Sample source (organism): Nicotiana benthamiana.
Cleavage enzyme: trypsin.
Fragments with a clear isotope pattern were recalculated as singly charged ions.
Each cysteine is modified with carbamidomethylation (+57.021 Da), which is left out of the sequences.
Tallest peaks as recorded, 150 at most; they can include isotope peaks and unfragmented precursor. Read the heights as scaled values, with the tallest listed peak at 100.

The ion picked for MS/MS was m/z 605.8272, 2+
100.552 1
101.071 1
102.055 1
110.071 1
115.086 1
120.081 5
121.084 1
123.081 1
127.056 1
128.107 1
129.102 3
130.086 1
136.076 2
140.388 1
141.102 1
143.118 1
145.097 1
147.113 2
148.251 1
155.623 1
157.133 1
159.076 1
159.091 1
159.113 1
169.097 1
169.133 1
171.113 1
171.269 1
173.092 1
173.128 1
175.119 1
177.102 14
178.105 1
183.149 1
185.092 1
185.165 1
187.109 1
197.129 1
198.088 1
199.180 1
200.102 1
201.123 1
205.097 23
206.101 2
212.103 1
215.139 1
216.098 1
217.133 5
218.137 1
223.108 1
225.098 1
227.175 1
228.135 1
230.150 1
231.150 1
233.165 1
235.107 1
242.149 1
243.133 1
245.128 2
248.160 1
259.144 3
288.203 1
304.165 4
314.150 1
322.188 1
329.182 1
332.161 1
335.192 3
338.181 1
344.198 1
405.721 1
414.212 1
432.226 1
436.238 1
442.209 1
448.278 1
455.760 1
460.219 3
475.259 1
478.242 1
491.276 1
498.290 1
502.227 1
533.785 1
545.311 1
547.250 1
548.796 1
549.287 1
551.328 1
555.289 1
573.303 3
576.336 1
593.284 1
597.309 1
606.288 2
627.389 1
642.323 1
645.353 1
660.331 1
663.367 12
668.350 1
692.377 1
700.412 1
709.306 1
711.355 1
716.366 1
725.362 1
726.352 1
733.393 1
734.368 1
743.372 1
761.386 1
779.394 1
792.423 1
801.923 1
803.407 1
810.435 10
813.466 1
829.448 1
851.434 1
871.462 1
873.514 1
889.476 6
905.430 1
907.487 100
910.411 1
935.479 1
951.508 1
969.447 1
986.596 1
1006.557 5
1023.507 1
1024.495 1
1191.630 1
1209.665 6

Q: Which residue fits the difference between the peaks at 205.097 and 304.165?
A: That is a gap of 99.068, so it matches valine (V) (residue mass 99.068).

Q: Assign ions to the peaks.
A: 101.07 = immonium Q | 120.08 = immonium F | 121.08 = immonium F 13C | 129.10 = y1-H2O | 130.09 = y1-NH3 | 147.11 = y1 | 169.13 = VP-CO internal | 173.13 = IS-CO internal | 177.10 = a2 | 178.11 = a2 13C | 197.13 = VP internal | 198.09 = SQ-H2O internal | 201.12 = IS internal | 205.10 = b2 | 206.10 = b2 13C | 216.10 = SQ internal | 217.13 = PF-CO internal | 218.14 = PF-CO internal 13C | 230.15 = y2-H2O | 235.11 = FS internal | 242.15 = QI internal | 245.13 = PF internal | 248.16 = y2 | 304.17 = b3 | 314.15 = PFS-H2O internal | 329.18 = SQI internal | 332.16 = PFS internal | 335.19 = y3 | 344.20 = FVP internal | 405.72 = y7++ | 448.28 = y4 | 460.22 = PFSQ internal | 573.30 = PFSQI internal | 576.34 = y5 | 597.31 = precursor-NH3++ | 645.35 = y6-H2O | 660.33 = PFSQIS internal | 663.37 = y6 | 792.42 = y7-H2O | 810.44 = y7 | 889.48 = y8-H2O | 907.49 = y8 | 1006.56 = y9

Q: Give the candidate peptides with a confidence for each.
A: GFVPFSQISTK 99%

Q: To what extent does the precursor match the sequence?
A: A theoretical m/z of 605.8270 puts the error at +0.4 ppm.

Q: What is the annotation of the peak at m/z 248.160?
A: mz=248.160; ion=y2; description=the last 2 residues (TK), charge 1+

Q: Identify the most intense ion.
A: Peak at m/z 907.487, assigned y8: the last 8 residues (PFSQISTK), charge 1+.

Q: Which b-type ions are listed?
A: b2 and b3.